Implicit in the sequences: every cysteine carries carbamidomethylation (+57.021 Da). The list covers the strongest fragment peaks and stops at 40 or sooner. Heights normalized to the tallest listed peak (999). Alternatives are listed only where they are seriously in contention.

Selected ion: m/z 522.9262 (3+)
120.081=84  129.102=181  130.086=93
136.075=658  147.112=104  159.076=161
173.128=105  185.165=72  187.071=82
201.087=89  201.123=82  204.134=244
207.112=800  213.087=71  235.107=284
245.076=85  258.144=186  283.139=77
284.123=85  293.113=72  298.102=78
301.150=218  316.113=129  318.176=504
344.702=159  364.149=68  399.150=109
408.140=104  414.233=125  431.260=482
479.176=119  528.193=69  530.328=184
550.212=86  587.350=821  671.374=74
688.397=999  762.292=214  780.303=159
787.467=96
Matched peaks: 147.112 y1 +K, 204.134 y2 +G, 318.176 y3 +N, 431.260 y4 +I, 530.328 y5 +V, 587.350 y6 +G, 688.397 y7 +T, 344.702 y7 2+, 787.467 y8 +V, 235.107 b2 +AY, 364.149 b3 +E, 479.176 b4 +D, 550.212 b5 +A, 780.303 b7 +ET, 129.102 y1-H2O, 130.086 y1-NH3, 301.150 y3-NH3, 414.233 y4-NH3, 671.374 y7-NH3, 762.292 b7-H2O, 207.112 a2, 159.076 int. TG, 173.128 int. TV-CO, 187.071 int. DA, 201.087 int. AE, 201.123 int. TV, 245.076 int. ED, 258.144 int. VTG, 293.113 int. YE, 298.102 int. EDA-H2O, 316.113 int. EDA, 408.140 int. YED, 136.075 immonium Y
Ranked matches:
1) AYEDAETVTGVINGK - confident
Calculated monoisotopic mass: 1565.7573 Da
Mass error: -0.3 ppm
Residues whose order the peaks leave open: A1-Y2, E6-T7

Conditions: The sample: method: data-dependent acquisition. The peptides result from digestion with trypsin. Acquired with HCD fragmentation.